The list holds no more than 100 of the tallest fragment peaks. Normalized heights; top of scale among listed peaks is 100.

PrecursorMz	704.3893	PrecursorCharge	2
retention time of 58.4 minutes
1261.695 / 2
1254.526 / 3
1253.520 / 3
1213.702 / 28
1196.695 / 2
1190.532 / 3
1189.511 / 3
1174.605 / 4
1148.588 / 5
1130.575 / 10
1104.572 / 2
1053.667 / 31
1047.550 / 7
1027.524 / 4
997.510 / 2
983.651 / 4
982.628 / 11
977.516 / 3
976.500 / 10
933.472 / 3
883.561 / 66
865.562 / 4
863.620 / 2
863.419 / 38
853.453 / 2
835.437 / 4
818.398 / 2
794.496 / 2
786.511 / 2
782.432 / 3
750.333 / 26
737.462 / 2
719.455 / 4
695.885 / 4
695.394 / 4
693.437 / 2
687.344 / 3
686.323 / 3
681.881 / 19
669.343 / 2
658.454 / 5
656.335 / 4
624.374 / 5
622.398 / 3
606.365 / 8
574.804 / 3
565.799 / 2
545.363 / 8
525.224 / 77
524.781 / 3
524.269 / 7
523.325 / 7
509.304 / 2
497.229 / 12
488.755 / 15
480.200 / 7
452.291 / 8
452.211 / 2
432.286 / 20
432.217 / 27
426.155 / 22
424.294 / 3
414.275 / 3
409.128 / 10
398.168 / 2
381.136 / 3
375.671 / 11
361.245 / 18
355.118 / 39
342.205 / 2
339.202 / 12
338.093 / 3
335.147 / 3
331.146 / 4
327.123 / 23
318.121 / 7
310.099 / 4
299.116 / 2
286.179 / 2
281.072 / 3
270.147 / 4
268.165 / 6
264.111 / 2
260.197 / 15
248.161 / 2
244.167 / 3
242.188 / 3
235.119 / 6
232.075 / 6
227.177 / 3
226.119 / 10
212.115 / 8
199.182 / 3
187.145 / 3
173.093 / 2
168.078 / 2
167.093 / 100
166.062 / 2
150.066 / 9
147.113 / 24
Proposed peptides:
#1 H[Carbamidomethyl]C[Carbamidomethyl]AVPQLIATLK [65%]
#2 [Carbamidomethyl]-HC[Carbamidomethyl]AVPQLIATLK [25%]
From protein: Platelet factor 4 (Pf4, Q9Z126) | Protein positions: 70-81 | Organism: Mus musculus | Measured neutral mass: 1406.764 Da
Assigned peaks (best match):
ion	m/z
y1	147.113
a1	167.093
int(AT)	173.093
int(LI-28)	199.182
int(PQ)	226.119
int(LI)	227.177
int(C[Carbamidomethyl]A)	232.075
y2-18	242.188
y2	260.197
int(AVP)	268.165
int(IAT)	286.179
a2	327.123
int(C[Carbamidomethyl]AV)	331.146
int(PQL)	339.202
b2	355.118
y3	361.245
b6^2+	375.671
y4-18	414.275
b3	426.155
b7^2+	432.217
y4	432.286
b8^2+	488.755
a4	497.229
int(PQLIA)	523.325
b9^2+	524.269
b4	525.224
y5	545.363
b10-18^2+	565.799
b10^2+	574.804
int(PQLIAT)	624.374
y6	658.454
p-18^2+	695.394
p-17^2+	695.885
b6	750.333
y7	786.511
b7	863.419
y8	883.561
b8	976.500
y9	982.628
b9	1047.550
y10	1053.667
b10-18	1130.575
b10	1148.588
y11	1213.702

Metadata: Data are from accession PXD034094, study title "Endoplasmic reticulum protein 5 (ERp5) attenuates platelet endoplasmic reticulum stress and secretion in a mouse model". This sample is of Mus musculus origin. Sample conditions: genotype: wild type; material: platelet releasate; treatment: thrombin 0.5 U/ml; time: 5 min; sex: male. Cleaved with trypsin. How were the spectra acquired? On Q Exactive HF, using HCD.